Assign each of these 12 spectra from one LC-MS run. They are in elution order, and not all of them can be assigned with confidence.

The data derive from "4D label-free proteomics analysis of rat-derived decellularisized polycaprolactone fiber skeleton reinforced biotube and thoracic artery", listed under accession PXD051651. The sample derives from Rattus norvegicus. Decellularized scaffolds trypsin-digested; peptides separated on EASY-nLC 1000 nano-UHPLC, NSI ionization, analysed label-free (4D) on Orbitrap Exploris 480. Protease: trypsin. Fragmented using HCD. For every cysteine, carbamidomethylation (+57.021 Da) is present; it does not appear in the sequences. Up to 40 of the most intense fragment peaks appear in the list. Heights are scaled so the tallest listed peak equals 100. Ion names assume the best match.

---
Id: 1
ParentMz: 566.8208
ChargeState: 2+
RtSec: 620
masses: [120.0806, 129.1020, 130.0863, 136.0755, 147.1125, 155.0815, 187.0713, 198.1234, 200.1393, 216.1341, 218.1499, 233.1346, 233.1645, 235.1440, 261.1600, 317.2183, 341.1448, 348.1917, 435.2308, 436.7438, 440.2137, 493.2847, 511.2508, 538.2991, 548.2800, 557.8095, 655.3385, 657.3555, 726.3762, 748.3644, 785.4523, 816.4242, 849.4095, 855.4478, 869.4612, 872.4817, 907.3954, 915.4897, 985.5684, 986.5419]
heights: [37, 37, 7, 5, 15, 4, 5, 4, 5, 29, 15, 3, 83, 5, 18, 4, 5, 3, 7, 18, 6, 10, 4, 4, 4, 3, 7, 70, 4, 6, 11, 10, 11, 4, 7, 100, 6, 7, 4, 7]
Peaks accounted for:
147.1125 y1
218.1499 y2
317.2183 y3
657.3555 y6
785.4523 y7
872.4817 y8
436.7438 y8++
985.5684 y9
493.2847 y9++
261.1600 b2
348.1917 b3
816.4242 b7
915.4897 b8
129.1020 y1-H2O
130.0863 y1-NH3
200.1393 y2-H2O
855.4478 y8-NH3
233.1645 a2
557.8095 prec-H2O++
198.1234 int SK-H2O
216.1341 int SK
341.1448 int PNE
440.2137 int PNEV
511.2508 int PNEVA
120.0806 F immonium
Top candidate: FISKPNEVAK - 0.99

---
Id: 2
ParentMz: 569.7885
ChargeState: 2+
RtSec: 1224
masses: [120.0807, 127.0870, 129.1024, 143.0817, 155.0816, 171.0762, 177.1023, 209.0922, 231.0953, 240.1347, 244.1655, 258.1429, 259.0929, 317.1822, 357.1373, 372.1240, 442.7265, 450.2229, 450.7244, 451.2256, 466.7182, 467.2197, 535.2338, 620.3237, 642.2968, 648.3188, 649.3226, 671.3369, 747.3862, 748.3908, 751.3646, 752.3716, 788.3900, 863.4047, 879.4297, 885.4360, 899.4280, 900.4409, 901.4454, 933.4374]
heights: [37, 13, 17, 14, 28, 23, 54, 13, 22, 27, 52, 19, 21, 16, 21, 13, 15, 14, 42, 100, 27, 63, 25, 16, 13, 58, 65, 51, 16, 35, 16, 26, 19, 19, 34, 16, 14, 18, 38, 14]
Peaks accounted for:
244.1655 y2
671.3369 y7
885.4360 y9
155.0816 b2
129.1024 y1-H2O
127.0870 a2
Top candidate: GPVDVPGGDTPK - 0.90

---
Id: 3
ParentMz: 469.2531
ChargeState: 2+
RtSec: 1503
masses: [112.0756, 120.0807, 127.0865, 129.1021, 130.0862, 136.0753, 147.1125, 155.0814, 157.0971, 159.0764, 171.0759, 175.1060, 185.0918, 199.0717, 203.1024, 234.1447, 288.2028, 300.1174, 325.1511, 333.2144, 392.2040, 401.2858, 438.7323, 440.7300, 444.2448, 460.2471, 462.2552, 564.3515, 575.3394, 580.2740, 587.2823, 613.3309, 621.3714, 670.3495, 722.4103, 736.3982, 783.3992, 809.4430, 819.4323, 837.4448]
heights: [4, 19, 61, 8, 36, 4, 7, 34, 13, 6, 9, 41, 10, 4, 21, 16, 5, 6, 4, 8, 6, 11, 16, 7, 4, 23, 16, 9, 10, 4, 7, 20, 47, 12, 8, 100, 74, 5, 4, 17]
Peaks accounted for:
147.1125 y1
234.1447 y2
333.2144 y3
462.2552 y4
575.3394 y5
722.4103 y6
809.4430 y7
129.1021 y1-H2O
130.0862 y1-NH3
444.2448 y4-H2O
199.0717 b2-NH3
587.2823 b5-H2O
460.2471 prec-H2O++
120.0807 F immonium
Top candidate: QSFIEVSK - 0.99

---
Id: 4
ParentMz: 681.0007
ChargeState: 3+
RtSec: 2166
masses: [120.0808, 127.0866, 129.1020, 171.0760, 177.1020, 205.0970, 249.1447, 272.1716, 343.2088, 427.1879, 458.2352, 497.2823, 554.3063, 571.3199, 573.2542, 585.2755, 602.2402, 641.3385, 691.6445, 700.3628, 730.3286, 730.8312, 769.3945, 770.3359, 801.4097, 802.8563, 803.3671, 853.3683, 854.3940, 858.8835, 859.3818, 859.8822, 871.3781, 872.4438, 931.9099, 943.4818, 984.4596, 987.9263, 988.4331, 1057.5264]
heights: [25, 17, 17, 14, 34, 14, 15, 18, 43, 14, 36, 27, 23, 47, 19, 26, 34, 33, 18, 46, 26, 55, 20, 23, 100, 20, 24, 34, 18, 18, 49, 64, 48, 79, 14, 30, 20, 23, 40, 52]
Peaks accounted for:
272.1716 y2
343.2088 y3
458.2352 y4
571.3199 y5
700.3628 y6
801.4097 y7
872.4438 y8
943.4818 y9
1057.5264 y10
602.2402 b6
770.3359 b8
871.3781 b9
984.4596 b10
585.2755 b12++
853.3683 b9-H2O
427.1879 b9-H2O++
Top candidate: GDKEGDPATINAATEIDAPR - 0.99

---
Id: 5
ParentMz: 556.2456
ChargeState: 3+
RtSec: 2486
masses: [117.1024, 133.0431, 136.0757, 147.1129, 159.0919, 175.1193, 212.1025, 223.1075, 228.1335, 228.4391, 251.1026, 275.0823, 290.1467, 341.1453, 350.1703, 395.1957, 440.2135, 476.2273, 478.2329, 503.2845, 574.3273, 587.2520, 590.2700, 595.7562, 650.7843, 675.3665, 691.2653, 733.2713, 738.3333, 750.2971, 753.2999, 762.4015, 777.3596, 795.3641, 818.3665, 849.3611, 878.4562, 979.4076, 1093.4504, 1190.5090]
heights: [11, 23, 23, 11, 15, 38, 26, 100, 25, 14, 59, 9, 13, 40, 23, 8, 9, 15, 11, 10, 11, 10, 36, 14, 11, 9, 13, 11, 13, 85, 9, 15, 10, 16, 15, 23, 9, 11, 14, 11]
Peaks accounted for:
175.1193 y1
290.1467 y2
476.2273 y3
590.2700 y4
750.2971 y5
849.3611 y6
251.1026 b2
350.1703 b3
478.2329 b4
818.3665 b7
733.2713 y5-NH3
650.7843 y10-NH3++
223.1075 a2
212.1025 int PN
228.1335 int VQ
275.0823 int CN
341.1453 int PNE
440.2135 int PNEV
133.0431 C(cam) immonium
136.0757 Y immonium
159.0919 W immonium
Top candidate: SYVQPNEVCNWDR - 0.99

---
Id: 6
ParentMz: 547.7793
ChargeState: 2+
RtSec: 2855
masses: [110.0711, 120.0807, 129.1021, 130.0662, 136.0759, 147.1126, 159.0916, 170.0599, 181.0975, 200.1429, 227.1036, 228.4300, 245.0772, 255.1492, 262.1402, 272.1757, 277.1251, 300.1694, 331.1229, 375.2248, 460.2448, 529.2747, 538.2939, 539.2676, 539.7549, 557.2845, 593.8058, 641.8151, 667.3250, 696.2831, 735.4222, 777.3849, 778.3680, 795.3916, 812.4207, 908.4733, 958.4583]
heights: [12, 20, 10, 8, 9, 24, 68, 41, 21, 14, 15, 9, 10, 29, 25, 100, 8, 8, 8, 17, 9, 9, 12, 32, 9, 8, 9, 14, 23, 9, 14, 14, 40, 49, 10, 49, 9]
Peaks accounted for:
147.1126 y1
262.1402 y2
375.2248 y3
538.2939 y4
667.3250 y5
795.3916 y6
908.4733 y7
300.1694 b2
129.1021 y1-H2O
777.3849 y6-H2O
778.3680 y6-NH3
272.1757 a2
539.2676 prec-NH3++
136.0759 Y immonium
159.0916 W immonium
Top candidate: WIQEYLDK - 0.99

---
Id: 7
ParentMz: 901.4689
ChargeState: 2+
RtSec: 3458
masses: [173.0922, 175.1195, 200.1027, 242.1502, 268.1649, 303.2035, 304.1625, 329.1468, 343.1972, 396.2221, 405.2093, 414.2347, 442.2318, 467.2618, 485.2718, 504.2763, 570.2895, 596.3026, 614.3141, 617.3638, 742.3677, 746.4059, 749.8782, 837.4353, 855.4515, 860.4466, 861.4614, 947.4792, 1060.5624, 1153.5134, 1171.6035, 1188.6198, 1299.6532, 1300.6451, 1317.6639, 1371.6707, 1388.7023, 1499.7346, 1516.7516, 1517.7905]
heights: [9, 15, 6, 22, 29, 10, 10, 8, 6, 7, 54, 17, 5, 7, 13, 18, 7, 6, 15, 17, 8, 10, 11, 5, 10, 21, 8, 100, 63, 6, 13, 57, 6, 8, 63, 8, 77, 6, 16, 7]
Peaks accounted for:
175.1195 y1
304.1625 y2
405.2093 y3
504.2763 y4
617.3638 y5
746.4059 y6
860.4466 y7
947.4792 y8
1060.5624 y9
1188.6198 y10
1317.6639 y11
1388.7023 y12
1516.7516 y13
173.0922 b2
414.2347 b4
485.2718 b5
614.3141 b6
742.3677 b7
855.4515 b8
1171.6035 y10-NH3
1299.6532 y11-H2O
1300.6451 y11-NH3
1371.6707 y12-NH3
1499.7346 y13-NH3
749.8782 y13-H2O++
268.1649 b3-H2O
396.2221 b4-H2O
467.2618 b5-H2O
596.3026 b6-H2O
200.1027 int QA
242.1502 int LQ
329.1468 int QAE
343.1972 int TLQ
442.2318 int LQAE
Top candidate: ATLQAEQLSNELVTER - 0.99

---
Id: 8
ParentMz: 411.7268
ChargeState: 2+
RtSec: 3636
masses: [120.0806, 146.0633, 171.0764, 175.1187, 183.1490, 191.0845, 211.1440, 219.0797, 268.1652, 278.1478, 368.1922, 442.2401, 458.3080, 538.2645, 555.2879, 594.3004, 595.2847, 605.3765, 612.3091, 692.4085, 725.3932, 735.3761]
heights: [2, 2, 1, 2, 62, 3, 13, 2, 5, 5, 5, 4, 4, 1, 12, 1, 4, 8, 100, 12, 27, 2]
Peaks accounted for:
175.1187 y1
555.2879 y5
278.1478 y5++
612.3091 y6
211.1440 b2
268.1652 b3
538.2645 y5-NH3
594.3004 y6-H2O
595.2847 y6-NH3
183.1490 a2
Top candidate: LPGPADPR - 0.80; PLGPADPR - 0.10
These differ by one swap of neighbours.

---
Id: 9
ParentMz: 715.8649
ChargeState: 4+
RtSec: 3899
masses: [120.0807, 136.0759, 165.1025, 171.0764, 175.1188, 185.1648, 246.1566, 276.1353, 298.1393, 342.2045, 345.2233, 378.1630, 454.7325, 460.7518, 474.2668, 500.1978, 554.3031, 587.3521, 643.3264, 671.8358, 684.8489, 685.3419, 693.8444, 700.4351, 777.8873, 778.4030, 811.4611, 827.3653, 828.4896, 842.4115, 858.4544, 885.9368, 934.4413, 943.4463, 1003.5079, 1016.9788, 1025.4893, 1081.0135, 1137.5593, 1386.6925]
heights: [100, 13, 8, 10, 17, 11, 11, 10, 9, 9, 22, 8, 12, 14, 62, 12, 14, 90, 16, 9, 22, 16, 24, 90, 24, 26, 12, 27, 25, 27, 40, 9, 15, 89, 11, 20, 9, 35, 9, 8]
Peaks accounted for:
175.1188 y1
246.1566 y2
345.2233 y3
474.2668 y4
587.3521 y5
700.4351 y6
828.4896 y7
342.2045 b3
643.3264 b11++
1386.6925 b12
693.8444 b12++
777.8873 b14++
842.4115 b15++
885.9368 b16++
943.4463 b17++
1016.9788 b18++
1081.0135 b19++
1137.5593 b20++
811.4611 y7-NH3
684.8489 b12-H2O++
685.3419 b12-NH3++
934.4413 b17-H2O++
185.1648 a2
276.1353 int FQ
298.1393 int PAE
500.1978 int PAESD
120.0807 F immonium
Top candidate: IVEFHHSHIGQTPAESDFQLLEVAR - 0.99

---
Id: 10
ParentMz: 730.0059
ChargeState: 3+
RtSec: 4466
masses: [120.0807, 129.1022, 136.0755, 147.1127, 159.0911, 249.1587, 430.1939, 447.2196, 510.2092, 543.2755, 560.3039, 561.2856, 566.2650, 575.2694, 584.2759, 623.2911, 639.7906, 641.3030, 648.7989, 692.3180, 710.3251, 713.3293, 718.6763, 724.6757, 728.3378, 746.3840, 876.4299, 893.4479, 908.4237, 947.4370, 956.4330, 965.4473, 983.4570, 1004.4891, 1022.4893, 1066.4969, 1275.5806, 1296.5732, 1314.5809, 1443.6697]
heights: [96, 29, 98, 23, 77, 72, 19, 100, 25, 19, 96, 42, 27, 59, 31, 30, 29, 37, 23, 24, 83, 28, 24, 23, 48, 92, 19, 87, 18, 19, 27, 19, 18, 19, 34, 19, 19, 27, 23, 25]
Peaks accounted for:
147.1127 y1
1275.5806 y10
956.4330 y16++
1314.5809 b11
129.1022 y1-H2O
510.2092 y4-NH3
623.2911 y5-NH3
947.4370 y16-H2O++
1296.5732 b11-H2O
648.7989 b11-H2O++
692.3180 b12-H2O++
249.1587 a2
120.0807 F immonium
136.0755 Y immonium
Top candidate: LYGTDYTVYTHSFLCYGK - 0.60

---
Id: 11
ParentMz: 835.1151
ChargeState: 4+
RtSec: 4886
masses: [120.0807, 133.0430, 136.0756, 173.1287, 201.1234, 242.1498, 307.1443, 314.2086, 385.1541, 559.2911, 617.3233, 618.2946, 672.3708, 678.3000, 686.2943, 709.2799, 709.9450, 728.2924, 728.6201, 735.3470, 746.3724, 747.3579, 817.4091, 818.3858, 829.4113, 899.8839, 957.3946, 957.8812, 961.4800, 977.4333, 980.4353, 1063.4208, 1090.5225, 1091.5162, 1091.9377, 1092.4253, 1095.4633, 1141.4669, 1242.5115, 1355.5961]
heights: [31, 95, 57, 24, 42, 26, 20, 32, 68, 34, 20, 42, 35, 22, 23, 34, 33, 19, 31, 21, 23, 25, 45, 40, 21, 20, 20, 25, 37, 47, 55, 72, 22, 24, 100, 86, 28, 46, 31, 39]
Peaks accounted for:
307.1443 y2
618.2946 y5
899.8839 y15++
957.3946 y16++
1063.4208 y18++
709.2799 y18+++
1091.9377 y19++
728.2924 y19+++
1141.4669 y20++
385.1541 b3
686.2943 b6
559.2911 int PFGSGI
120.0807 F immonium
133.0430 C(cam) immonium
728.6201 y19+++ isotope
Top candidate: [Gln->pyro-Glu]-QICPFGSGIIVGPDDSAVDM[Oxidation]DECKEPDVCK - 0.90

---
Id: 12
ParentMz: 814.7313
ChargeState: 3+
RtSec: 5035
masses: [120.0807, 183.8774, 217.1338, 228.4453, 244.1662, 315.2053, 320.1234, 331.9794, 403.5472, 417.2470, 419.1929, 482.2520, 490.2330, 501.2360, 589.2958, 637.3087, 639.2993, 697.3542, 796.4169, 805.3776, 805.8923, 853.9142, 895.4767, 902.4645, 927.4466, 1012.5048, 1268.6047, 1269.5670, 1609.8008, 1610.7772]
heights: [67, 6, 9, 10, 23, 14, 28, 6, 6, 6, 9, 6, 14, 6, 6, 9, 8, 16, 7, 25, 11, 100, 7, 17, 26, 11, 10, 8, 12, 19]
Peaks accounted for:
244.1662 y2
315.2053 y3
902.4645 y8
1268.6047 y11
805.3776 y14++
853.9142 y15++
927.4466 y16++
1012.5048 y18++
320.1234 b3
419.1929 b4
490.2330 b5
589.2958 b6
417.2470 int FVAV
120.0807 F immonium
Top candidate: GDFVAVFPPMIHNDPEVFDAPK - 0.90